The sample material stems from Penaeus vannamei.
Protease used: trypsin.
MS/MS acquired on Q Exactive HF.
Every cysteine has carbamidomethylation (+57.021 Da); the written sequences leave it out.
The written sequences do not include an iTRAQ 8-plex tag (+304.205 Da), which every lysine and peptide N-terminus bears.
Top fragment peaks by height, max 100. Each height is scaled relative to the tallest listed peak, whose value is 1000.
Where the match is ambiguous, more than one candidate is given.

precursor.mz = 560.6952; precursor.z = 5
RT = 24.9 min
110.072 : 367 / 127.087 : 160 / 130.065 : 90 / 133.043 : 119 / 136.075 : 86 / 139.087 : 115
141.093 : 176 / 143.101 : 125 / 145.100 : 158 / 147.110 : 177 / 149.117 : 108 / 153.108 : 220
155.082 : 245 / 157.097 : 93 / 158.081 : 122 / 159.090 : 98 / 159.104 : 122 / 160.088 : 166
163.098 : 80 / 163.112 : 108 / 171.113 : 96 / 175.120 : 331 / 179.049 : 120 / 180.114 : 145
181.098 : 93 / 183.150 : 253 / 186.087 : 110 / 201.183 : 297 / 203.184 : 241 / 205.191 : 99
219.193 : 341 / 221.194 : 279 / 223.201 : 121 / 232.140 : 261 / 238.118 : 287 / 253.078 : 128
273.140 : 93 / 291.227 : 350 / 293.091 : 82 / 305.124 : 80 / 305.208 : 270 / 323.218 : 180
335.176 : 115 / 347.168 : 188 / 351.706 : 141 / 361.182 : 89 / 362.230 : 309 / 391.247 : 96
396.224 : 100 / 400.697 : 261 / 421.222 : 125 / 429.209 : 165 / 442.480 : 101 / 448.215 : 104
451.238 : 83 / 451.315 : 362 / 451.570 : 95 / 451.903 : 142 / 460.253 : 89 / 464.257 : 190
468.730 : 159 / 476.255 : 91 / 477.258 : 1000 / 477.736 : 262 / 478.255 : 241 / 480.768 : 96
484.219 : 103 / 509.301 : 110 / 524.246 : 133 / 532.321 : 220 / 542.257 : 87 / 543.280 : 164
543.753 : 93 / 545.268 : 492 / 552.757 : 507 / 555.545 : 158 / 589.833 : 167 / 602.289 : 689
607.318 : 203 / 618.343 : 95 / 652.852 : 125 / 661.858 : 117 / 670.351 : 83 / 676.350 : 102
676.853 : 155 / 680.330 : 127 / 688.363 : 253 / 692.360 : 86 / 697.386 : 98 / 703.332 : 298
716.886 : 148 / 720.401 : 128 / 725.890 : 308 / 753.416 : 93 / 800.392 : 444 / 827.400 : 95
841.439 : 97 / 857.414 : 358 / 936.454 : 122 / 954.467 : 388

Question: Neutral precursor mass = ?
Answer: Applying (m/z − 1.00728) × 5 yields 2798.440 Da.

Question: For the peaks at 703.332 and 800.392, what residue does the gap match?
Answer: For a gap of 97.060, the match is proline (P), with residue mass 97.053.

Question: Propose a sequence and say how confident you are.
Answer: GDPGKDGSAGPIGQPGPTGPSGER
Probability: 99%

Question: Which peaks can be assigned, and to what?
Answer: 175.120 y1, 181.098 y3^2, 273.140 y5^2, 361.182 y3, 362.230 b1, 396.224 internal PIGQ, 400.697 y8^2, 429.209 y9^2, 448.215 y4, 468.730 y10-18^2, 477.258 b2, 477.736 y10^2, 532.321 b5^2, 545.268 y5, 589.833 b6^2, 602.289 y6, 618.343 b7^2, 652.852 b8-18^2, 661.858 b8^2, 688.363 b9-18^2, 697.386 b9^2, 703.332 y7, 716.886 b10-18^2, 725.890 b10^2, 800.392 y8, 857.414 y9, 936.454 y10-18, 954.467 y10

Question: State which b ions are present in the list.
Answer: b1, b2, b5, b6, b7, b8, b9 and b10.

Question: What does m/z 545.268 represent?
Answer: m/z 545.268 is due to y5, that is, the last 5 residues (PSGER), charge 1+.

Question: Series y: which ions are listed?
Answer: y1, y3, y4, y5, y6, y7, y8, y9 and y10.